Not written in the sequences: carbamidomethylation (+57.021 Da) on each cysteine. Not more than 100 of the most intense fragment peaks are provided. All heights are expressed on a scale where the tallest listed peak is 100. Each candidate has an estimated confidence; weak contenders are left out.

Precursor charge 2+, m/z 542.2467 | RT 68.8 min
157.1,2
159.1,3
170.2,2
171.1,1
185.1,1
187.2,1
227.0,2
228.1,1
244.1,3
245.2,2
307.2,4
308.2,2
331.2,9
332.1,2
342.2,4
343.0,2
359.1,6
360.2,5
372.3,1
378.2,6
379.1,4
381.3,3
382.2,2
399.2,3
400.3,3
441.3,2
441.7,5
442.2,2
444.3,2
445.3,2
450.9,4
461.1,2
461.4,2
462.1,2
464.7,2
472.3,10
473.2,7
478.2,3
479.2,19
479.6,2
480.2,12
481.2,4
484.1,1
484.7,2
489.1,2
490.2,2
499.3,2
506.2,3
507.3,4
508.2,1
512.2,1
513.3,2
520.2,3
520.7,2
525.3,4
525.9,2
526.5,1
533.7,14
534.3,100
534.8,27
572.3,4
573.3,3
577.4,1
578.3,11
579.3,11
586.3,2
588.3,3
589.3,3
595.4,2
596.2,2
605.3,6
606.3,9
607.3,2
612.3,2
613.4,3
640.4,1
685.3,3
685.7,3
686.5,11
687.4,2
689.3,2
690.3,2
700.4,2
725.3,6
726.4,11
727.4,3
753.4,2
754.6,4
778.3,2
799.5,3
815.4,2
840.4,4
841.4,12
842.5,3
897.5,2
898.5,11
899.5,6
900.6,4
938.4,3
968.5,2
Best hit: WGDFVTACK
Confidence: 99%
Molecular formula: C49H70N12O14S
Error: -6.1 ppm
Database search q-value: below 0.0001
Protein: Sugar phosphate transporter domain-containing protein (AB1Y20_014108, A0AB34IGZ6)
Protein positions: 284-292
Order not shown by the fragments: W1-G2, C8-K9
Peak identities: 479.2 -> y(4)+; 578.3 -> y(5)+; 331.2 -> a(3)+; 359.1 -> b(3)+; 378.2 -> y(3)+; 605.3 -> b(5)+; 725.3 -> y(6)+; 307.2 -> y(2)+; 840.4 -> y(7)+; 506.2 -> b(4)+; 244.1 -> b(2)+; 478.2 -> a(4)+

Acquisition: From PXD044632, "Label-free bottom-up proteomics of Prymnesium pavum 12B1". Source species: Prymnesium parvum. The sample: strain: 12B1; material: lyophilized cell pellet; extract: tryptic peptides (urea/SDS lysate). Proteolysis: trypsin. Acquisition: CID on Orbitrap Fusion. Fragment tolerance: 0.5 m/z.